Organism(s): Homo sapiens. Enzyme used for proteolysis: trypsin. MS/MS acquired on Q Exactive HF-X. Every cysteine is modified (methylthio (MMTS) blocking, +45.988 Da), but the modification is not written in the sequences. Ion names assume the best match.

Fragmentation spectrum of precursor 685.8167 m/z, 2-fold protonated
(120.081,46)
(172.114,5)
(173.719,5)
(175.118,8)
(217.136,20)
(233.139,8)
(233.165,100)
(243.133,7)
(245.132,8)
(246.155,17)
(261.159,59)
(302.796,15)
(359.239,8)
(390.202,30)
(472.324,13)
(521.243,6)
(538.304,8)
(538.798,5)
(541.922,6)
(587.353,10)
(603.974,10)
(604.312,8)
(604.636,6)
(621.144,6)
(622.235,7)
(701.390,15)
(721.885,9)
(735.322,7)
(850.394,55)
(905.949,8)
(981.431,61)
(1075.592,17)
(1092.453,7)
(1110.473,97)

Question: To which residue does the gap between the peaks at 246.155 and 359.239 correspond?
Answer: The spacing of 113.084 matches leucine or isoleucine (L/I), whose residue mass is 113.084.

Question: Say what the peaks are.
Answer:
120.08 imm F
175.12 y1
233.17 a2
243.13 int. LE
246.16 y2
261.16 b2
359.24 y3
390.20 b3
472.32 y4
521.24 b4
587.35 y5
701.39 y6
850.39 y7
981.43 y8
1092.45 y9-H2O
1110.47 y9

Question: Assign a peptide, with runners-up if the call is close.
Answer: FLEMCNDLLAR (confidence 0.99)